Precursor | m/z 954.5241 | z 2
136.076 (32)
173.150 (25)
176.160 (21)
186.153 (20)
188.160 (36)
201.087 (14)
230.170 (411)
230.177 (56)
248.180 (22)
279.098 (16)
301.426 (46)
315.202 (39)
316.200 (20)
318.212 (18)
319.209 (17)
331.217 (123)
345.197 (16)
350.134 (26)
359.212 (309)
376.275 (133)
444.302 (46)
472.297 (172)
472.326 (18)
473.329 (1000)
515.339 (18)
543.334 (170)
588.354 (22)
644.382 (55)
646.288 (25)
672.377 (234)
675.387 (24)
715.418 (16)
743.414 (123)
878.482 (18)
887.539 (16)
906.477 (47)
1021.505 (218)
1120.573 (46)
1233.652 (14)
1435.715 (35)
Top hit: [TMT6plex]-EIAEAYDVLSDPK[TMT6plex]
Confidence: 99%
Modifications: a TMT 6/10/11-plex tag on the N-terminus and a TMT 6/10/11-plex tag on K13; Elemental formula: C80[13C]8H140N16[15N]2O28; Intensity explained: 90%; Backbone bonds with an ion: 12 of 12; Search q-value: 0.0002; Observed mass: 1907.034 Da; Order not fixed by the main ion series: none
Fragment assignments: imm(Y) 136.076 | internal AE 201.087 | whole tag 230.170 | internal YD 279.098 | a1 331.217 | internal AYD 350.134 | b1 359.212 | y1 376.275 | a2 444.302 | b2 472.297 | y2 473.329 | a3 515.339 | b3 543.334 | y3 588.354 | a4 644.382 | b4 672.377 | y4 675.387 | a5 715.418 | b5 743.414 | a6 878.482 | y6 887.539 | b6 906.477 | b7 1021.505 | b8 1120.573 | b9 1233.652 | b11 1435.715

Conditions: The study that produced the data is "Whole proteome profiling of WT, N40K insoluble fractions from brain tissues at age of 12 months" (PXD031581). The sample originates from Mus musculus. The sample: run type: fraction series; material: hippocampus; time: 12 months of age; extract: RIPA-insoluble fraction (8 M urea, 2% SDS); tmt mix: wild type and N40K transgenic; fraction: 33. Digestion protease: trypsin. Recorded with HCD fragmentation (instrument: Q Exactive HF).